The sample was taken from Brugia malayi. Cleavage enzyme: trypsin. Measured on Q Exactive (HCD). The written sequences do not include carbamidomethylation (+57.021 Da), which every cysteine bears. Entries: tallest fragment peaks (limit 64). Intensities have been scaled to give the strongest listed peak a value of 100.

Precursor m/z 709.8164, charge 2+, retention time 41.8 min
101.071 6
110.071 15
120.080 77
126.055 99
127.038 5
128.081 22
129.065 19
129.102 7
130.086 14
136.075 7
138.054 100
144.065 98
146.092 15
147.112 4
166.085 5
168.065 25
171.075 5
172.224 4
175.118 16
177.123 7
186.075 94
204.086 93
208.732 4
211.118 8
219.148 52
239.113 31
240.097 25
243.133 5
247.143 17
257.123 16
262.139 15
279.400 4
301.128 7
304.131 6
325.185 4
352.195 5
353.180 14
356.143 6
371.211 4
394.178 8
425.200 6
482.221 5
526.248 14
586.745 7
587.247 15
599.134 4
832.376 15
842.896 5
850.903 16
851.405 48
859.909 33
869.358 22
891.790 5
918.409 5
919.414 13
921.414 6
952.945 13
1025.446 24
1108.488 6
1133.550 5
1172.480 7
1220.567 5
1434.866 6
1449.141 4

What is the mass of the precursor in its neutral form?
Neutral mass: 1417.618 Da; formula: (m/z − 1.00728) × 2.

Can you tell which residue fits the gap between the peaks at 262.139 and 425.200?
Observed difference: 163.061. Matching residue: tyrosine (Y). Residue mass: 163.063.

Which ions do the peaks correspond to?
{"y1 +K": 147.11, "y2 +D": 262.14, "y3 +Y": 425.20, "y4 +T": 526.25, "y7 +NND": 869.36, "y9 +GV": 1025.45, "y10 +M(+15.99)": 1172.48, "y10 2+": 586.75, "b2 +FV": 247.14, "b3 +M(+15.99)": 394.18, "y1-H2O": 129.10, "y1-NH3": 130.09, "y10-CH4SO": 1108.49, "a2": 219.15, "int VM(+15.99)G": 304.13, "imm. F": 120.08, "imm. Y": 136.08}

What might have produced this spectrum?
FVM(+15.99)GVNNDTYDK (prob. 99%)

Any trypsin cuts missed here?
No site was missed.